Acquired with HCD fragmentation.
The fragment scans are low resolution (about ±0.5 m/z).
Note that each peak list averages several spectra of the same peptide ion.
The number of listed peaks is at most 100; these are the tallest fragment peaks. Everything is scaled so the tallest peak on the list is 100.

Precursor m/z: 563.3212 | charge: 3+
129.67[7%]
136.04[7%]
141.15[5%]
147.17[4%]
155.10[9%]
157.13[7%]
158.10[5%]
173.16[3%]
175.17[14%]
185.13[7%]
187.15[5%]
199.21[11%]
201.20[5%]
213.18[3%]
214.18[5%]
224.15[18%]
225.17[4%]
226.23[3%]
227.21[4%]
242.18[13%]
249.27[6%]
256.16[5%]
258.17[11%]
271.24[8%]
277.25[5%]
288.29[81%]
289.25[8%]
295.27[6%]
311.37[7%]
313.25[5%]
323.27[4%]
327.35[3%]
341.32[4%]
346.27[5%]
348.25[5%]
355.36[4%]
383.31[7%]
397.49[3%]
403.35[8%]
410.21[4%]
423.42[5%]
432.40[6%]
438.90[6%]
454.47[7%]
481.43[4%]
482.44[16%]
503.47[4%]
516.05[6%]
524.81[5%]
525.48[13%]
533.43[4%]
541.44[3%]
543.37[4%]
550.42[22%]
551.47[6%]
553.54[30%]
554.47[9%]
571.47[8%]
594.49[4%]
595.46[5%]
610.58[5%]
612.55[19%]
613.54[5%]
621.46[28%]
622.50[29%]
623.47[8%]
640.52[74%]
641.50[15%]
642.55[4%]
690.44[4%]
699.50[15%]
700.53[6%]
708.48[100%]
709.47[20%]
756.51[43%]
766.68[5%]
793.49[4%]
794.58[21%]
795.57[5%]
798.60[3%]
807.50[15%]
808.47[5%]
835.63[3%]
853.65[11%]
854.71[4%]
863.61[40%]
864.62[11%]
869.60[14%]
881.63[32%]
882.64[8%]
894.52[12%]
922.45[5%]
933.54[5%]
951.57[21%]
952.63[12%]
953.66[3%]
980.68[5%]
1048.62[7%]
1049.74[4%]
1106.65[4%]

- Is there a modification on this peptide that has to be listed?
  Negative.

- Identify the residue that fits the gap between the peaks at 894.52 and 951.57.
  Gap: 57.05 | Match: glycine (G) | Residue mass: 57.02

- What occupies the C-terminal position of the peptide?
  Residue: arginine (R).

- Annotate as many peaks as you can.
  y1 +R (175.17), y2 +L (288.29), y3 +D (403.35), y4 +F (550.42), y5 +A (621.46), y6 +S (708.48), y7 +V (807.50), y8 +S (894.52), y9 +G (951.57), y10 +P (1048.62), b3 +RLL (383.31), b4 +V (482.44), b5 +A (553.54), b6 +S (640.52), b8 +PG (794.58), b9 +S (881.63), b10 +V (980.68), y2-NH3 (271.24), y6-H2O (690.44), b6-H2O (622.50), b9-H2O (863.61), a3 (355.36), a6 (612.55), y4 isotope (551.47), b5 isotope (554.47), b6 isotope (641.50), y6 isotope (709.47), b8 isotope (795.57), y7 isotope (808.47), b9-H2O isotope (864.62), b9 isotope (882.64), y9 isotope (952.63)

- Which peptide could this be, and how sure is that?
  RLLVASPGSVSAFDLR, 99%

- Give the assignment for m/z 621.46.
  For m/z 621.46, the assignment is y5: the last 5 residues (AFDLR), charge 1+.